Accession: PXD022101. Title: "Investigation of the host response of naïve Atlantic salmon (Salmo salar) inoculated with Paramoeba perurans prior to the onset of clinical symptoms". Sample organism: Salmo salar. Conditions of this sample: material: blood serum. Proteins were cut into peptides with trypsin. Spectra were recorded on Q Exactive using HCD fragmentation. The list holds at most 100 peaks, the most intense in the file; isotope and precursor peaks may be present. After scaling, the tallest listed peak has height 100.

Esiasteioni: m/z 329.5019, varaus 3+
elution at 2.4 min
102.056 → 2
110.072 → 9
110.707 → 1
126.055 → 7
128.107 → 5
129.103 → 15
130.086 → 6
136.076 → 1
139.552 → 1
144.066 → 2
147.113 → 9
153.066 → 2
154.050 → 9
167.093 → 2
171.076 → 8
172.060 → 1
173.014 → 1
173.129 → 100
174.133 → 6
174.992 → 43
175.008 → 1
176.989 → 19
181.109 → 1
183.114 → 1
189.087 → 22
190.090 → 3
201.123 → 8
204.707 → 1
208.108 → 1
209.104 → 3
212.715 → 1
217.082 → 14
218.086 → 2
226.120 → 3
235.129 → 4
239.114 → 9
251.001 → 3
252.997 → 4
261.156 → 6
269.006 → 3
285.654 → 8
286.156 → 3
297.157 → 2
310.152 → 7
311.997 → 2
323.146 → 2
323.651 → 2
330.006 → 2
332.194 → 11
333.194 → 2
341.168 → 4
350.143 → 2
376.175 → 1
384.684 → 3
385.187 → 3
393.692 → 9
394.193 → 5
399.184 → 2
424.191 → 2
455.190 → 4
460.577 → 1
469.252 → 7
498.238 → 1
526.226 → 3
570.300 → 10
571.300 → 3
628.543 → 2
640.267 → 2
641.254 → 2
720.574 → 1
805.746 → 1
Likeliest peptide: SLSETHANK, near certain, 99%
Mods: none
Molecular formula: C40H67N13O16
Explained intensity: 67%
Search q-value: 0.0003
Neutral mass: 985.484 Da
Order not fixed by the main ion series: S1-L2, S3-E4
Ion assignments:
102.056 → E immonium
110.072 → H immonium
129.103 → y1-H2O
130.086 → y1-NH3
147.113 → y1
173.129 → a2
174.133 → a2 isotope
181.109 → int. HA-CO
183.114 → b2-H2O
189.087 → int. SE-CO
190.090 → int. SE-CO isotope
201.123 → b2
209.104 → int. HA
217.082 → int. SE
218.086 → int. SE isotope
235.129 → y4²⁺
239.114 → int. TH
261.156 → y2
285.654 → y5²⁺
286.156 → y5²⁺ isotope
310.152 → int. THA
323.146 → int. HAN
332.194 → y3
333.194 → y3 isotope
341.168 → y6-H2O²⁺
384.684 → y7-H2O²⁺
385.187 → y7-H2O²⁺ isotope
393.692 → y7²⁺
394.193 → y7²⁺ isotope
399.184 → b4-H2O
424.191 → int. THAN
455.190 → int. SETH
469.252 → y4
570.300 → y5
571.300 → y5 isotope